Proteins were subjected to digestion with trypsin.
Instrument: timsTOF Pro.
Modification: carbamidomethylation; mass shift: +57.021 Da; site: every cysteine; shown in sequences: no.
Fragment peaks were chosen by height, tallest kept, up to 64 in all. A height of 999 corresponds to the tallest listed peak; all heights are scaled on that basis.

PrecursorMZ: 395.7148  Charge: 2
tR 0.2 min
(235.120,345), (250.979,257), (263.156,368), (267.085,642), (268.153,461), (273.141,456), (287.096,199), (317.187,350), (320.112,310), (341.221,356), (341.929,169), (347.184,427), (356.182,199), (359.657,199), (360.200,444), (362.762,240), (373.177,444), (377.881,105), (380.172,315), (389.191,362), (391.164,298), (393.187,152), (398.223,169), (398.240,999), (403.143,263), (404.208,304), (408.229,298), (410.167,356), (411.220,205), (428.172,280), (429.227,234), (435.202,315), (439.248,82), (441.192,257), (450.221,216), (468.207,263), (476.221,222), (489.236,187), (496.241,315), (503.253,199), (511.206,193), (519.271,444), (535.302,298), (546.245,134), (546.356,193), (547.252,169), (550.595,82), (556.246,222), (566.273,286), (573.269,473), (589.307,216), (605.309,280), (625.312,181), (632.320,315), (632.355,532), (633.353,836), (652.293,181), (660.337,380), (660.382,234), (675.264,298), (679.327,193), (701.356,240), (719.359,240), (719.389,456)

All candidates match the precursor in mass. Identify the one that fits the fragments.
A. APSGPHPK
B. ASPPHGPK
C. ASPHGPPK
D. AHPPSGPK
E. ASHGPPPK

It's C: ASPHGPPK. A count of matched b and y ions gives 5 for A, 6 for B, 9 for C, 3 for D and 5 for E.

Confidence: 0.99
Annotated peaks: 268.153 y5++, 341.221 y3, 360.200 y7++, 393.187 b4, 398.240 y4, 450.221 b5, 519.271 a6, 535.302 y5, 547.252 b6, 632.355 y6, 719.389 y7